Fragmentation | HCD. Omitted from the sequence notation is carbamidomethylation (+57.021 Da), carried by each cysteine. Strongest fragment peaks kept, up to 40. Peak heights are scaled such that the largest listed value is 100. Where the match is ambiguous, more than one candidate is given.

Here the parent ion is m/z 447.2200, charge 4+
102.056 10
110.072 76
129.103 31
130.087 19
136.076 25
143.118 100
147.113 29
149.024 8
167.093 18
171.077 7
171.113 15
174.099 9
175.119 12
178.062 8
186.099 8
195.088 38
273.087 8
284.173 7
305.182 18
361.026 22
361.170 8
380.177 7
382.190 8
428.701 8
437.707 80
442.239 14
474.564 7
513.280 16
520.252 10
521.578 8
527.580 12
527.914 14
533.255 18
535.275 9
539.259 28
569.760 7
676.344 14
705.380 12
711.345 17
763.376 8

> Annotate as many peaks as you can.
102.056 immonium E | 110.072 immonium H | 129.103 y1-18 | 130.087 y1-17 | 143.118 a2 | 147.113 y1 | 167.093 internal GH-28 | 171.113 b2 | 195.088 internal GH | 284.173 y2 | 361.170 b10^3 | 380.177 b11^3 | 474.564 y13^3 | 520.252 y14^3 | 535.275 y5 | 539.259 y15^3 | 569.760 b11^2 | 705.380 y7 | 711.345 y13^2

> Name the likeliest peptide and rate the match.
GLGHGHEQQHGLGHGHK (90%)

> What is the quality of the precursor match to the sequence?
Calculation gives m/z 447.2215, hence an error of -3.3 ppm.

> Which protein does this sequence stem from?
Kininogen-1 (KNG1, P01042), residues 460 to 476.